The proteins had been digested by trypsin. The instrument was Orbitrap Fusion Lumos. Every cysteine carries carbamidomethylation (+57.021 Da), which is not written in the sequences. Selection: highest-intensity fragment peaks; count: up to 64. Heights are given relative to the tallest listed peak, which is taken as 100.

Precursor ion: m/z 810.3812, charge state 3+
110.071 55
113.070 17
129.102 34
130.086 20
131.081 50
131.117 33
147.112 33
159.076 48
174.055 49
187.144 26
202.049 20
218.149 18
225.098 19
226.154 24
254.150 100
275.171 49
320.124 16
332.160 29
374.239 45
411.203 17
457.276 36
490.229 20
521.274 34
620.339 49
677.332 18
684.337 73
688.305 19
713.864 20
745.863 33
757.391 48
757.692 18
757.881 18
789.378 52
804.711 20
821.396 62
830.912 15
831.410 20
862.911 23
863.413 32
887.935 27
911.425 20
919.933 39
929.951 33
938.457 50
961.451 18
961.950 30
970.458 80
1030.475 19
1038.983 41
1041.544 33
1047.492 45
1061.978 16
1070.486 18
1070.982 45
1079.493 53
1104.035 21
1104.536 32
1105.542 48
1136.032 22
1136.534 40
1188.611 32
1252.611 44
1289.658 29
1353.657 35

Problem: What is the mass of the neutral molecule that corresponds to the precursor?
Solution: 2428.122 Da, obtained as 3 × (m/z − 1.00728).

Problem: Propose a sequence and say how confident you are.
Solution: GTLW[Dioxidation]TNFSHTFGNLHYM[Oxidation]VGAK
Probability: 0.90

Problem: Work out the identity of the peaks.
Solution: 254.15 b3-H2O+, 970.46 y17++, 684.34 y6+, 821.40 y7+, 110.07 immonium H, 1079.49 y18++, 789.38 y14++, 131.08 a2+, 938.46 y17-CH4SO++, 620.34 y6-CH4SO+, 275.17 y3+, 1105.54 y10+, 159.08 b2+, 1070.98 y18-NH3++, 374.24 y4+, 1047.49 y18-CH4SO++, 1252.61 y11+, 1136.53 y19++ isotope, 919.93 y16++, 457.28 y5-CH4SO+, 1353.66 y12+, 521.27 y5+, 129.10 y1-H2O+, 147.11 y1+, 1041.54 y10-CH4SO+, 745.86 y13++, 1104.54 y19-CH4SO++ isotope, 863.41 y15++ isotope, 1188.61 y11-CH4SO+, 961.95 y17-NH3++, 1289.66 y12-CH4SO+, 332.16 int. LW[Dioxidation], 887.94 y16-CH4SO++, 862.91 y15++, 1136.03 y19++, 1104.04 y19-CH4SO++, 713.86 y13-CH4SO++, 911.43 y16-NH3++, 831.41 y15-CH4SO++ isotope, 130.09 y1-NH3+, 490.23 b4+, 804.71 parent-NH3+++, 225.10 int. SH, 961.45 y17-H2O++, 218.15 y2+, 677.33 y12++, 757.69 y19+++, 1070.49 y18-H2O++, 411.20 y7++, 320.12 int. W[Dioxidation]T, 830.91 y15-CH4SO++